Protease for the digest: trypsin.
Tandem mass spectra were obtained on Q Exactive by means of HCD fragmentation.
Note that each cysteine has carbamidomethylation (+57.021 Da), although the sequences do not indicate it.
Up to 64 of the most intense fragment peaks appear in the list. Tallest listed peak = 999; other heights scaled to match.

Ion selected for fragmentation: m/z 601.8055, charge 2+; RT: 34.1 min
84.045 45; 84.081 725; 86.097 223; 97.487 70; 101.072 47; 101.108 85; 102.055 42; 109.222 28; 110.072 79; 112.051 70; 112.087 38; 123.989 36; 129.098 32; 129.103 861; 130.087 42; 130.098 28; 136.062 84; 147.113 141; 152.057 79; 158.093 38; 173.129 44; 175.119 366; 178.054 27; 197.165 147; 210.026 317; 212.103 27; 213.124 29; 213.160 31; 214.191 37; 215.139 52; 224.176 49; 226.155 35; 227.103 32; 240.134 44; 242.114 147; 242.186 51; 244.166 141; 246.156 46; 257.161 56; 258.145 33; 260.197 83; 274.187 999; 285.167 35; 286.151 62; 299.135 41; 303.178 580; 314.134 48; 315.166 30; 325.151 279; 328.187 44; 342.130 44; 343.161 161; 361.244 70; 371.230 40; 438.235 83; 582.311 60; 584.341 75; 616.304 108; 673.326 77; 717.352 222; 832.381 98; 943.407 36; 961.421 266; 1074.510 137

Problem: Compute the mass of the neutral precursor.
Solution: Take the m/z, subtract 1.00728, multiply what remains by 2, and you get 1201.596 Da.

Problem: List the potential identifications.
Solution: KIEN(deam)TPTDQR
Probability: 0.99

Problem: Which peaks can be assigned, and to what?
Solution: 84.081 -> K-NH3 immonium; 303.178 -> y2; 175.119 -> y1; 961.421 -> y8; 86.097 -> L/I immonium; 717.352 -> y6; 1074.510 -> y9; 616.304 -> y5; 832.381 -> y7; 101.108 -> a1; 286.151 -> y2-NH3; 242.186 -> b2; 224.176 -> b2-H2O; 314.134 -> internal-N(deam)TP; 101.072 -> Q immonium; 84.045 -> E-H2O immonium; 102.055 -> E immonium; 371.230 -> b3; 112.087 -> R-NH3 immonium; 158.093 -> y1-NH3; 214.191 -> a2; 943.407 -> y8-H2O; 285.167 -> y2-H2O

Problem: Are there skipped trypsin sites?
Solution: 1 missed, following K1.

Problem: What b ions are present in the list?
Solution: b2 and b3.